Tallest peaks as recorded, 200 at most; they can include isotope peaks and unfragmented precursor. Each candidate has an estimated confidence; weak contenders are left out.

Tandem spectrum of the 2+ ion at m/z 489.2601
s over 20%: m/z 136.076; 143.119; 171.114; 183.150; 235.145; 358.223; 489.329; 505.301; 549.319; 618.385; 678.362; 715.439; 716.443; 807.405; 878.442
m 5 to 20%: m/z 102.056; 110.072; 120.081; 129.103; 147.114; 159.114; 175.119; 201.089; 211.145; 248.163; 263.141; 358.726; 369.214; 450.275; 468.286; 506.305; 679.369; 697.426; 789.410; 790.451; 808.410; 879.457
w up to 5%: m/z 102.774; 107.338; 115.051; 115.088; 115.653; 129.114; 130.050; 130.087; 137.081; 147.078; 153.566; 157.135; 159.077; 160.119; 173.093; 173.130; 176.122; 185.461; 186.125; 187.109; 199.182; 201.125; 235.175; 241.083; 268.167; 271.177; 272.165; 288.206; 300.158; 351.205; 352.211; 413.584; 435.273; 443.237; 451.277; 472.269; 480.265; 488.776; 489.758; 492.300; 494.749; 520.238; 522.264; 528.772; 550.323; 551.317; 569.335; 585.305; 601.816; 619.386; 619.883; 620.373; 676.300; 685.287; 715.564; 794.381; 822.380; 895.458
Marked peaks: 102.056 -> Imm-E, 120.081 -> Imm-F, 129.114 -> Imm-R, 143.119 -> a_2, 171.114 -> b_2, 175.119 -> y_1, 176.122 -> y_1 isotope, 271.177 -> y_2-NH3, 272.165 -> a_3, 288.206 -> y_2, 300.158 -> b_3, 435.273 -> y_3, 492.300 -> y_4, 549.319 -> y_5, 550.323 -> y_5 isotope, 678.362 -> y_6, 679.369 -> y_6 isotope, 807.405 -> y_7, 808.410 -> y_7 isotope, 878.442 -> y_8
Assignment: VAEEGGFLR
Match probability: 0.99
Modified residues: none
Formula: C43H68N12O14
Precursor error: +8.0 ppm
Intensity explained: 25%
Backbone bonds with an ion: 8 of 8
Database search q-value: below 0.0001
From protein: CoB--CoM heterodisulfide reductase-like protein (DEACI_1299, A0A8S0XXL2)
Location: 199-207
Organism: Acididesulfobacillus acetoxydans
Precursor neutral mass: 976.506 Da

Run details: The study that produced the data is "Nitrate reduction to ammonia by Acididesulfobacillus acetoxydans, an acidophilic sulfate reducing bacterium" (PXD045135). Origin (species): Acididesulfobacillus acetoxydans. Recorded for this sample: strain: DSM 29876; material: cells; medium: anoxic basal medium with glycerol and yeast extract; time: mid-exponential phase; treatment: nitrate as electron acceptor (20 mM nitrate). Digestion: trypsin. These are HCD spectra acquired on Orbitrap Exploris 480.